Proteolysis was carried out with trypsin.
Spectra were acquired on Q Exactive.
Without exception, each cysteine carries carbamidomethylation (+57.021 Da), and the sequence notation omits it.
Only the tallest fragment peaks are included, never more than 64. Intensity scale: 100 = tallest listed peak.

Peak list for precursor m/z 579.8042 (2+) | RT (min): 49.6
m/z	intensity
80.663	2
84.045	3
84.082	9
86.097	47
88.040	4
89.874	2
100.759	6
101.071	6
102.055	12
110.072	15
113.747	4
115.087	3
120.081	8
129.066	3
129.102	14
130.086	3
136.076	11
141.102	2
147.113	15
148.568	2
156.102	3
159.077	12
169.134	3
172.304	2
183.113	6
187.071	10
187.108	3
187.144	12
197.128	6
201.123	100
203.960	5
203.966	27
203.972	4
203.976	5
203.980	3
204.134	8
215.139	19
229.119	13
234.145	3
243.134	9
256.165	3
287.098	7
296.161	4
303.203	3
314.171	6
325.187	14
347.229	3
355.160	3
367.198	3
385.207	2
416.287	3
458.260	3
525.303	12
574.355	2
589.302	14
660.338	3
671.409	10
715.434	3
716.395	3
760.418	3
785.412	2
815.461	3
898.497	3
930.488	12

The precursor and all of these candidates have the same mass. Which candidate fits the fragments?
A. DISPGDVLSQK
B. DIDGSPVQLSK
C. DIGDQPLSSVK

The answer is DIDGSPVQLSK, option B. Matched fragment ions of the b and y series: 4 for A, 8 for B and 3 for C.

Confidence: 99%
Explained peaks:
201.123 a(2)
86.097 imm L/I
147.113 y(1)
129.102 y(1)-H2O
325.187 internal PVQ
229.119 b(2)
930.488 y(9)
525.303 internal PVQLS
671.409 y(6)
84.082 imm K-NH3
101.071 imm Q
88.040 a(1)
130.086 y(1)-NH3
84.045 imm Q-NH3
234.145 y(2)
347.229 y(3)
458.260 y(4)-NH3
815.461 y(8)
574.355 y(5)